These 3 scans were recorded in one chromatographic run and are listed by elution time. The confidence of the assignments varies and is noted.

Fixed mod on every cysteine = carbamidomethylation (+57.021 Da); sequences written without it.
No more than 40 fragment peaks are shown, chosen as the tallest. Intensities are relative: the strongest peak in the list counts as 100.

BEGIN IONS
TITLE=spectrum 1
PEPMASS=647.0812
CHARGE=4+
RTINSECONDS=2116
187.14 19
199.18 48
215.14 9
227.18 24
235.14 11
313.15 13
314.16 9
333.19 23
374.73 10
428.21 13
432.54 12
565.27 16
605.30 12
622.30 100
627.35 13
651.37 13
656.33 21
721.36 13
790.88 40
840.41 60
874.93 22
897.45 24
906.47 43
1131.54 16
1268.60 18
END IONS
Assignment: TIEDPGRSAGFHPSGAVLAVGTMTGR with an M+1 precursor
Assignment confidence: 0.90
Monoisotopic mass: 2583.2864 Da
Explained intensity: 54%
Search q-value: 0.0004
Peak labels:
a2: 187.14
b2: 215.14
int(PSGA): 313.15
y3: 333.19
y5: 565.27
y6: 622.30
y7: 721.36
b16++: 790.88
b17++: 840.41
b11: 1131.54
b12: 1268.60

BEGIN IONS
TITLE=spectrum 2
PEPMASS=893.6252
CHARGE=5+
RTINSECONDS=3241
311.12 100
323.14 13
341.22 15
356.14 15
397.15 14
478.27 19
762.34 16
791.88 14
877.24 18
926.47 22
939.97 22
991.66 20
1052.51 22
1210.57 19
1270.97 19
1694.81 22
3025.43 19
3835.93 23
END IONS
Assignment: NIIHGSDSLDSANKEIALWFKPEEMVEYKSCQNGFLYE with an M+2 precursor
Assignment confidence: 0.30
Not ruled out: NIIHGSDSLDSANKEIALWFKPEEMVEYKSCQN(deam)GFLYE with an M+1 precursor 0.25
The 1 Da shift has two readings: isotope or deamidation.
Peak labels for the first candidate:
y2: 311.12
b3: 341.22
int(PEE): 356.14
int(HGSD): 397.15
b4: 478.27
b18++: 939.97
b10: 1052.51
b12: 1210.57
b16: 1694.81

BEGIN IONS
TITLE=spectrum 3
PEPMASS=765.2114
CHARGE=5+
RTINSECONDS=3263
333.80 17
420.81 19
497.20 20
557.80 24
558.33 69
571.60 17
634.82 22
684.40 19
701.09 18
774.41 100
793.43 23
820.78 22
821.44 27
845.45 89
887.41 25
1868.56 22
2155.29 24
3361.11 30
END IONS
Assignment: VVRQSDSDKVTVIGAGVTLHEALTAADQLASEGVNIR with an M+2 precursor
Assignment confidence: 0.60
Peak labels:
b10++: 557.80
y5: 558.33
y7: 774.41
y8: 845.45
b8: 887.41

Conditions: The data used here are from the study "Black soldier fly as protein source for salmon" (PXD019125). Derived from Salmo salar. Sample details: material: skin mucus; time: 7 weeks of feeding. The proteins had been digested by trypsin. The instrument in this experiment was Q Exactive; ions were fragmented by HCD.